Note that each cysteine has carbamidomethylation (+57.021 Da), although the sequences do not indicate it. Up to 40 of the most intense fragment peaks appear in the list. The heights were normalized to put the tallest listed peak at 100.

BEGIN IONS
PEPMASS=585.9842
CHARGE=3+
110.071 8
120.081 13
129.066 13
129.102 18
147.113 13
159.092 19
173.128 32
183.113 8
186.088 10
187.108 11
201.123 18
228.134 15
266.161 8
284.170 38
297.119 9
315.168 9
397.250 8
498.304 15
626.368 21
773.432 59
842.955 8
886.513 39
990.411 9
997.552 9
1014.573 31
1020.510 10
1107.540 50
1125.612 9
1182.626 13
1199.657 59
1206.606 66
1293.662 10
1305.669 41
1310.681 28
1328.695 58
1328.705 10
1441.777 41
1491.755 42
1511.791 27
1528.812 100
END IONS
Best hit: AGVSLEGQQLFQTIHK - firm, 99%
Formula: C78H126N22O24
Calculated mass: 1754.9315 Da
Precursor error: -0.4 ppm
Share of listed intensity explained: 73%
Measured neutral mass: 1754.931 Da
Cleavage: one end was not made by the enzyme
Order not shown by the fragments: G7-Q8, T13-I14
Annotation:
immonium H	110.071
immonium F	120.081
b2	129.066
y1-H2O	129.102
y1	147.113
internal SL-CO	173.128
internal SL-H2O	183.113
internal GQ	186.088
internal VS	187.108
internal SL	201.123
b3	228.134
y2-H2O	266.161
y2	284.170
b4	315.168
y4	498.304
y5	626.368
y6	773.432
y15^2+	842.955
y7	886.513
y8-NH3	997.552
y8	1014.573
y9-NH3	1125.612
y10-NH3	1182.626
y10	1199.657
y11-H2O	1310.681
y11	1328.695
y12	1441.777
y13-NH3	1511.791
y13	1528.812

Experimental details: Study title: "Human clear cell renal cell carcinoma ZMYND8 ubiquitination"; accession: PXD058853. Source organism: Homo sapiens. Cleavage enzyme: trypsin. Spectra from LTQ Orbitrap Elite. Where isotope peaks gave a fragment's charge, it was converted to its singly charged m/z.